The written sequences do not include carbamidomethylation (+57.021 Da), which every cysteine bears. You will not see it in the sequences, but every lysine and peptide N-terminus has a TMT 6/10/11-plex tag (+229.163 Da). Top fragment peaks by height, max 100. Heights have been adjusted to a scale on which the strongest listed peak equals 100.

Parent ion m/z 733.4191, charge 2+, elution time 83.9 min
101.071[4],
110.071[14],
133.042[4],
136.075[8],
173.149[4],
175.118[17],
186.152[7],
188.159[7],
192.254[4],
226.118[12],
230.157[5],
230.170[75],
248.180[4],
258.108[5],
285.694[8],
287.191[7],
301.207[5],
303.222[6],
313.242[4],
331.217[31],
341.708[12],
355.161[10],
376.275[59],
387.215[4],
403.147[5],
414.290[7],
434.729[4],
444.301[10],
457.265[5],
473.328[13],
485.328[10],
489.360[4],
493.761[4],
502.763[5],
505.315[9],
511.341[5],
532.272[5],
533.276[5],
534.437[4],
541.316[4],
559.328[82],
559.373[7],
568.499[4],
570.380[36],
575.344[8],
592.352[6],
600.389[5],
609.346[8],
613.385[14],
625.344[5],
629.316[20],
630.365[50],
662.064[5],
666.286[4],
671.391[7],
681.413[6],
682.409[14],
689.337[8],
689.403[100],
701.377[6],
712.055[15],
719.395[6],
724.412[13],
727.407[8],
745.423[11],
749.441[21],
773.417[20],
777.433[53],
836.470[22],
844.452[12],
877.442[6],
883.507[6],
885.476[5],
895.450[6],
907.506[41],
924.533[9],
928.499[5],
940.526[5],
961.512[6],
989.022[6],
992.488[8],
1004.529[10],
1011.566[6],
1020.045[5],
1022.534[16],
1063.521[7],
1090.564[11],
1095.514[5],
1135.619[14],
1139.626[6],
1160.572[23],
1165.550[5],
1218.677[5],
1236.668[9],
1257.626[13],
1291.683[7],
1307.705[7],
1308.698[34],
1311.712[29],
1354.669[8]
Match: TLDAFPSEK, 99%
Mods: only the fixed ones | Theoretical neutral mass: 1464.8230 Da | Error: +0.4 ppm | Organism: Felis catus | Observed mass: 1464.824 Da | Residues the ladder does not order: none
Annotated peaks: 230.170 = tag ion, 303.222 = a1, 331.217 = b1, 376.275 = y1, 444.301 = b2, 502.763 = y7-H2O^2, 505.315 = y2, 541.316 = b3-H2O, 559.328 = b3, 592.352 = y3, 630.365 = b4, 671.391 = y4-H2O, 689.403 = y4, 724.412 = precursor-H2O^2, 749.441 = a5, 777.433 = b5, 836.470 = y5, 907.506 = y6, 961.512 = b7, 1004.529 = y7-H2O, 1022.534 = y7, 1090.564 = b8, 1135.619 = y8

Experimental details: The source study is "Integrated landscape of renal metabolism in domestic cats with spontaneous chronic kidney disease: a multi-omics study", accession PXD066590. Origin (species): Felis catus. Conditions of this sample: material: kidney cortex. The sample was digested using trypsin. Acquisition was done on Orbitrap Fusion Lumos.